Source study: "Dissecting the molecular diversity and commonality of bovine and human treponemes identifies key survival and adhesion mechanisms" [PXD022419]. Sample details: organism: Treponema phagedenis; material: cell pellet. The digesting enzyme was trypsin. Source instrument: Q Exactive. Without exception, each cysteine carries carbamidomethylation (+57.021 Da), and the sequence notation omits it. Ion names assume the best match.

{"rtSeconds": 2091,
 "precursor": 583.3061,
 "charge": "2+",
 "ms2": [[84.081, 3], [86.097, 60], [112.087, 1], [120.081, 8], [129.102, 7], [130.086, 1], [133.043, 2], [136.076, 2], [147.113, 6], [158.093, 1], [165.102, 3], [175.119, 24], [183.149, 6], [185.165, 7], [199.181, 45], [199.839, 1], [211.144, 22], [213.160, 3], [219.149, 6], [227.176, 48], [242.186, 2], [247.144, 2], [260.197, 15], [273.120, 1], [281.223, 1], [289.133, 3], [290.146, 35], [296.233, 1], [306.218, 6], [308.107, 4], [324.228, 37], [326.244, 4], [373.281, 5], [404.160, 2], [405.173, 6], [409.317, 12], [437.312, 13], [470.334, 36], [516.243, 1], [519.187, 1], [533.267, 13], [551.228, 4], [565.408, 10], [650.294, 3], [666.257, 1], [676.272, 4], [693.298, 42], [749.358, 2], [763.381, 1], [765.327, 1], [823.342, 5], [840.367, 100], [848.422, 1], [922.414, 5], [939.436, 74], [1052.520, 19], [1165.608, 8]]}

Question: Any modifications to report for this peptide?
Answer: No, none.

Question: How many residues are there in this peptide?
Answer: 9 residues in total.

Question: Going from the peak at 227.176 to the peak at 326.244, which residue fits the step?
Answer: Here the gap is 99.068, a match for valine (V) with its residue mass of 99.068.

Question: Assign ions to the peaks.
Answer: y1 175.119; y2 290.146; y3 405.173; y4 533.267; y5 693.298; y6 840.367; y7 939.436; y8 1052.520; b2 227.176; b3 326.244; y1-NH3 158.093; y2-NH3 273.120; y4-NH3 516.243; y5-NH3 676.272; y6-NH3 823.342; y7-NH3 922.414; a2 199.181; parent 1165.608; internal-LV-CO 185.165; internal-LV 213.160; internal-VF-CO 219.149; internal-VF 247.144; internal-CK 289.133; internal-FC 308.107; internal-CKD 404.160; internal-CKDD 519.187; internal-FCKD 551.228; immonium K-NH3 84.081; immonium L/I 86.097; immonium R-NH3 112.087; immonium F 120.081; immonium C(cam) 133.043

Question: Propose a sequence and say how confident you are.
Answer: ILVFCKDDR
How sure: almost certain, 99%

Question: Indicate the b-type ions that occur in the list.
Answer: b2 and b3.

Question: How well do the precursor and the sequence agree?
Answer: Against the calculated m/z of 583.3053, the error is +1.3 ppm.

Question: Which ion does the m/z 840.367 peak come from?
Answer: That's y6 at m/z 840.367, in other words the last 6 residues (FCKDDR), charge 1+.

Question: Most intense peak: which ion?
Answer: The ion y6 accounts for m/z 840.367: the last 6 residues (FCKDDR), charge 1+.